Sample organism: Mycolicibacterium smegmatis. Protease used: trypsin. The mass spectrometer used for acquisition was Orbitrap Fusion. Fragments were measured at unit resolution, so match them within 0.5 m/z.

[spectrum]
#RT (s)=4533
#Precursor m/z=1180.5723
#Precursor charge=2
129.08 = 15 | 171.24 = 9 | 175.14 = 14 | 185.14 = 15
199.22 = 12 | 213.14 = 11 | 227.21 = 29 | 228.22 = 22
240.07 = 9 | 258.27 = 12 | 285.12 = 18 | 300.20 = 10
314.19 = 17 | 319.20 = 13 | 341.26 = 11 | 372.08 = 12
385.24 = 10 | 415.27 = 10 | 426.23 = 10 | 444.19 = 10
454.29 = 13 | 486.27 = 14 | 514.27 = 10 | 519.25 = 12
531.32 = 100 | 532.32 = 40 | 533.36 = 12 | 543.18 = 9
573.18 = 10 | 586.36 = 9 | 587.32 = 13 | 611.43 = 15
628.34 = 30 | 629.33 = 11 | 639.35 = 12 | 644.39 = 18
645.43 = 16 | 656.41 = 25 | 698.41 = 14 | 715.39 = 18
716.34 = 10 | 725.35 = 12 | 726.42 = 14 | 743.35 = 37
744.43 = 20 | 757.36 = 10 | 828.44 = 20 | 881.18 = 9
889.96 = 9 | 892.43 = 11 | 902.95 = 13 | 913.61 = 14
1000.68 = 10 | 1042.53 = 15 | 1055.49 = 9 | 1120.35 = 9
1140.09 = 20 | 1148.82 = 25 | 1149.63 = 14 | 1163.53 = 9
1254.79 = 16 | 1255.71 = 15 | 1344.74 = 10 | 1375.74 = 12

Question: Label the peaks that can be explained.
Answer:
175.14	y1 +R
587.32	y5
892.43	y8 +ASM[Oxidation]
171.24	b2 +GI
258.27	b3 +S
372.08	b4 +N
519.25	b5 +F
656.41	b6 +H
743.35	b7 +S
1042.53	b10 +PSD
1254.79	b12 +VI
240.07	b3-18
639.35	b6-17
725.35	b7-18
726.42	b7-17
628.34	a6
715.39	a7
744.43	b7 M+1
1255.71	b12 M+1

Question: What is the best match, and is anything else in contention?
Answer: GISNFHSPSDVIVDASM[Oxidation]PAMIR
Estimated probability: 0.85
Close rivals: GISNFHSPSDVIVDASMPAM[Oxidation]IR 0.15

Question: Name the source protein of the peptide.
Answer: Isocitrate dehydrogenase [NADP] (MSMEG_1654, A0QSZ3), residues 339 to 360.

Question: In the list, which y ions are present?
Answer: y1, y5 and y8.

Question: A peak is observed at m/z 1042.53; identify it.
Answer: The peak at m/z 1042.53 is assigned to b10, which represents the first 10 residues (GISNFHSPSD), charge 1+.